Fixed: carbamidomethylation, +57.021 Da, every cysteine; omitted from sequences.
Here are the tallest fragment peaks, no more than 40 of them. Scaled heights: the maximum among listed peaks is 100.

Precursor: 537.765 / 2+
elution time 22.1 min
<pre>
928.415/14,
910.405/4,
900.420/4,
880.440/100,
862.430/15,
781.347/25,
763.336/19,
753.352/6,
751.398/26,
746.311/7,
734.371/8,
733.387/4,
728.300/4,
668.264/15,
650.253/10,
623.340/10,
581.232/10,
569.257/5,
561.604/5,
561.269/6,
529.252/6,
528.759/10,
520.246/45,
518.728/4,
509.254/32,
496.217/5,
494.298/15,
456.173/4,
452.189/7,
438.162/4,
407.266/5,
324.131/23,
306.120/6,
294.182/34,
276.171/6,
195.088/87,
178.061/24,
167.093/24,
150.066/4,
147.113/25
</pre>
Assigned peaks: 880.44 -> y7, 195.09 -> b2, 294.18 -> y2, 509.25 -> y8++, 751.40 -> y6, 781.35 -> b7, 147.11 -> y1, 167.09 -> a2, 324.13 -> b3, 763.34 -> b7-H2O, 862.43 -> y7-H2O, 494.30 -> y4, 668.26 -> b6, 928.42 -> b8, 581.23 -> b5, 623.34 -> y5, 650.25 -> b6-H2O, 528.76 -> parent-H2O++, 734.37 -> y6-NH3, 452.19 -> b4, 753.35 -> a7, 529.25 -> parent-NH3++, 306.12 -> b3-H2O, 276.17 -> y2-H2O, 407.27 -> y3, 910.41 -> b8-H2O, 733.39 -> y6-H2O, 900.42 -> a8
Assignment: GHEQESLFK
Match confidence: high, 99%
Modifications: none | Molecular formula: C47H71N13O16 | Cleavages seen: 8 of 8 | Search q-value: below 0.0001

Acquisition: Organisms in this study: Homo sapiens and Mus musculus. Experimental condition: genotype: JMJD5 wild type. The enzyme used for digestion was trypsin. Acquisition: HCD on Orbitrap Fusion Lumos.